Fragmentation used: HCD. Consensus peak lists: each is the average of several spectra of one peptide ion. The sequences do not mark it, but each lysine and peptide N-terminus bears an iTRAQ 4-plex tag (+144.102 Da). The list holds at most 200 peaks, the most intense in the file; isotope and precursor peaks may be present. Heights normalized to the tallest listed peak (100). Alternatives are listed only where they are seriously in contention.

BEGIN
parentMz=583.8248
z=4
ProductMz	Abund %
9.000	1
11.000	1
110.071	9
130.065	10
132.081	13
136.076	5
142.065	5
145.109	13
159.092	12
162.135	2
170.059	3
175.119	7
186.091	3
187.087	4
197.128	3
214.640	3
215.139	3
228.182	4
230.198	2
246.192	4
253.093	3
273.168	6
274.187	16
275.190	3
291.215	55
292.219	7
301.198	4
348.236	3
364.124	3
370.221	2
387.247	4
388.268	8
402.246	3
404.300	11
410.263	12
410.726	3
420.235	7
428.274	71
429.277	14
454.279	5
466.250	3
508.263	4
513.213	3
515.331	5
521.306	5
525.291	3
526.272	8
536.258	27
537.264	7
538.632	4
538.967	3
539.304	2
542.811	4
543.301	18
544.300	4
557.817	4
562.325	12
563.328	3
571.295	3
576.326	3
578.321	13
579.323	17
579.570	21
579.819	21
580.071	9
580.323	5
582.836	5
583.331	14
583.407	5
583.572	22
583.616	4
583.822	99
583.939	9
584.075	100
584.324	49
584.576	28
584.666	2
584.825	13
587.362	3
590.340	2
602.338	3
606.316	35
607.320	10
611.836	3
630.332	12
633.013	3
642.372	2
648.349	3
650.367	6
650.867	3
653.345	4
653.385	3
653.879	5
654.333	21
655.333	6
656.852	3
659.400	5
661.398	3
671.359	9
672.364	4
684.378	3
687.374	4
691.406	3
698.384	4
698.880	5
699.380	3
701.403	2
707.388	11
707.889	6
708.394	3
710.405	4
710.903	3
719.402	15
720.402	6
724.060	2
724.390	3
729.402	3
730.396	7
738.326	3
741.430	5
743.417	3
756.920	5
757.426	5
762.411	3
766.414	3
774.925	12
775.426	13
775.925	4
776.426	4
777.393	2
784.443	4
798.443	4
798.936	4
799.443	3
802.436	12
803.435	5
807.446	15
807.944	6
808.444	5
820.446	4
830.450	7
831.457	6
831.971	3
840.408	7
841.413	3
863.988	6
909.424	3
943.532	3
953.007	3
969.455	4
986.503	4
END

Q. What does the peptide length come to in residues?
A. Residues: 15.

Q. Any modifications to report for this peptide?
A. Nope.

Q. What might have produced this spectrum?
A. QFWITVNKNEIQDHK
Estimated probability: 0.99

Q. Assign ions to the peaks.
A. 584.075 is p⁴⁺ 13C; 583.822 is p⁴⁺; 428.274 is y2; 291.215 is y1; 584.324 is p⁴⁺ 13C2; 606.316 is b3; 584.576 is p⁴⁺ 13C3; 579.570 is p-NH3⁴⁺; 579.819 is p-NH3⁴⁺ 13C; 654.333 is y4-NH3; 543.301 is y3; 579.323 is p-H2O⁴⁺; 274.187 is y1-NH3; 807.446 is y11²⁺; 719.402 is b4; 429.277 is y2 13C; 145.109 is whole tag; 775.426 is b10²⁺ 13C; 578.321 is a3; 774.925 is b10²⁺; 410.263 is y2-H2O; 802.436 is b5-H2O; 630.332 is internal NKNE; 159.092 is Imm-W; 707.388 is y9²⁺; 607.320 is b3 13C; 671.359 is y4; 110.071 is Imm-H; 580.071 is p-NH3⁴⁺ 13C2; 526.272 is y3-NH3; 292.219 is y1 13C; 420.235 is b2; 707.889 is y9²⁺ 13C; 655.333 is y4-NH3 13C; 273.168 is b1; 807.944 is y11²⁺ 13C; 720.402 is b4 13C; 650.367 is y8²⁺; 863.988 is y12²⁺; 757.426 is y10²⁺ 13C; 756.920 is y10²⁺; 803.435 is b5-H2O 13C; 580.323 is p-NH3⁴⁺ 13C3; 698.880 is y9-NH3²⁺; 808.444 is y11²⁺ 13C2; 653.879 is b8²⁺ 13C; 784.443 is y5; 710.405 is b9²⁺; 538.632 is y11³⁺; 775.925 is b10²⁺ 13C2; 698.384 is y9-H2O²⁺; 798.936 is y11-H2O²⁺ 13C; 544.300 is y3 13C; 687.374 is y14³⁺; 387.247 is internal NK; 776.426 is b10²⁺ 13C3; 820.446 is b5; 672.364 is y4 13C; 798.443 is y11-H2O²⁺; 653.345 is y4-H2O; 538.967 is y11³⁺ 13C; 691.406 is a4; 653.385 is b8²⁺; 587.362 is internal TVNK; 710.903 is b9²⁺ 13C; 576.326 is y12³⁺; 197.128 is internal IT-H2O; 253.093 is internal DH; 215.139 is internal IT; 650.867 is y8²⁺ 13C; 699.380 is y9-NH3²⁺ 13C; 799.443 is y11-H2O²⁺ 13C2; 708.394 is y9²⁺ 13C2; 214.640 is y2²⁺; 525.291 is y3-H2O; 275.190 is y1-NH3 13C; 953.007 is b13²⁺; 539.304 is y11³⁺ 13C2